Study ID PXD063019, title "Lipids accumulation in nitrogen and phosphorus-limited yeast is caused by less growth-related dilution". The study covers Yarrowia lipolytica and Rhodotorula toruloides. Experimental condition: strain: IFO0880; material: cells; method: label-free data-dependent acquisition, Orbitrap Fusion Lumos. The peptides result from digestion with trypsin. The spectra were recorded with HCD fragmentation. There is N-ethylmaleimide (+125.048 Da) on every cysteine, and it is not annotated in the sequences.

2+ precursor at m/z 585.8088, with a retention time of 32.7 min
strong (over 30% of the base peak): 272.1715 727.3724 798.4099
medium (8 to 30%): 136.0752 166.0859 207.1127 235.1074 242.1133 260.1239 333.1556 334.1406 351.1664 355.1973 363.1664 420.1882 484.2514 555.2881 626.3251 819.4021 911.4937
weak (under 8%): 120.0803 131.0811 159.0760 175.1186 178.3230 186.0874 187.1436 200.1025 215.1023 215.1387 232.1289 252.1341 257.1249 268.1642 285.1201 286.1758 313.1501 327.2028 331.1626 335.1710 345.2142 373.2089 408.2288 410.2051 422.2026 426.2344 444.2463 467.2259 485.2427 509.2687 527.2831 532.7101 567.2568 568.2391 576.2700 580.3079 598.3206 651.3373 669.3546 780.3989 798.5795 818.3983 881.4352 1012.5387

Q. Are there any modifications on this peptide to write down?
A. Negative.

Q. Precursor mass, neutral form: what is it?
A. 1169.603 Da, calculated as (m/z − 1.00728) × 2.

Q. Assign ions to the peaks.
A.
- 272.17: y2
- 798.41: y8
- 727.37: y7
- 555.29: y5
- 260.12: b3
- 626.33: y6
- 242.11: b3-H2O
- 355.20: b4-H2O
- 484.25: y4
- 911.49: y9
- 669.35: b8-H2O
- 187.14: internal TI-CO
- 426.23: b5-H2O
- 159.08: b2
- 780.40: y8-H2O
- 598.32: b7-H2O
- 373.21: b4
- 131.08: a2
- 444.25: b5
- 175.12: y1
- 527.28: b6-H2O
- 881.44: b10-H2O
- 215.14: internal TI
- 1012.54: y10
- 467.23: y4-NH3
- 345.21: a4
- 268.16: internal ATI-H2O
- 286.18: internal ATI
- 232.13: a3

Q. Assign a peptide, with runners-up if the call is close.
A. {"SATIATAAPDPR": 0.99}

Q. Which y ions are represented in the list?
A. y1, y2, y4, y5, y6, y7, y8, y9 and y10.

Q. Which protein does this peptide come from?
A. BY PROTMAP: gi|472584790|gb|EMS22365.1| DNA repair and recombination protein RAD52 [Rhodosporidium toruloides NP11] gi|647401075|emb|CDR47044.1| RHTO0S13e05072g1_1 [Rhodosporidium toruloides] (FGENESH: predicted gene_18.97, A0A0K3CSS5, Rhodotorula toruloides), residues 317 to 328; it is shared, with other genes numbering 1.